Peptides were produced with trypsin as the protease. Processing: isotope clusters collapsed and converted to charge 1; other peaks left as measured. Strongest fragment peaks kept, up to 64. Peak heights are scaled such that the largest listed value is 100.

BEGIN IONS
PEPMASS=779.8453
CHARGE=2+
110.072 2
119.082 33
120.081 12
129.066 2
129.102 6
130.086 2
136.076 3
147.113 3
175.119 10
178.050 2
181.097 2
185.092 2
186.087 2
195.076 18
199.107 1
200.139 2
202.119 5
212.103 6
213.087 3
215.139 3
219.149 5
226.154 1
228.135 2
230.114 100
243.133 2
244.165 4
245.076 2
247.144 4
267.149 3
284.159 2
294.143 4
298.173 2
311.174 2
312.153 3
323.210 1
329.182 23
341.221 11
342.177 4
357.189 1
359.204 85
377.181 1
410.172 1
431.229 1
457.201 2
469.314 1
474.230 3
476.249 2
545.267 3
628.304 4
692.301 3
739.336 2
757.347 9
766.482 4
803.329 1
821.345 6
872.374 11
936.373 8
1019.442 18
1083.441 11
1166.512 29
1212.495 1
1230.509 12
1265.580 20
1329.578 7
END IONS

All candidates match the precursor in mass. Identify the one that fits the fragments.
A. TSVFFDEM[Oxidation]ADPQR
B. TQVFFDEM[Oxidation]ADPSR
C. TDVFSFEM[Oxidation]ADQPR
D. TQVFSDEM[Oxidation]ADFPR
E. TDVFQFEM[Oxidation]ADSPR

Candidate B. Matched ions (b and y): 1 for A, 13 for B, 1 for C, 7 for D and 6 for E.

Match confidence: 0.99
Ions assigned:
- 175.119: y1
- 359.204: y3
- 474.230: y4
- 545.267: y5
- 692.301: y6
- 821.345: y7
- 936.373: y8
- 1083.441: y9
- 1230.509: y10
- 1329.578: y11
- 230.114: b2
- 329.182: b3
- 476.249: b4
- 342.177: y3-17
- 457.201: y4-17
- 628.304: y6-64
- 757.347: y7-64
- 803.329: y7-18
- 872.374: y8-64
- 1019.442: y9-64
- 1166.512: y10-64
- 1212.495: y10-18
- 1265.580: y11-64
- 212.103: b2-18
- 213.087: b2-17
- 311.174: b3-18
- 312.153: b3-17
- 202.119: a2
- 185.092: int PS
- 200.139: int QV-28
- 219.149: int VF-28
- 228.135: int QV
- 245.076: int DE
- 247.144: int VF
- 410.172: int FFD
- 120.081: Imm-F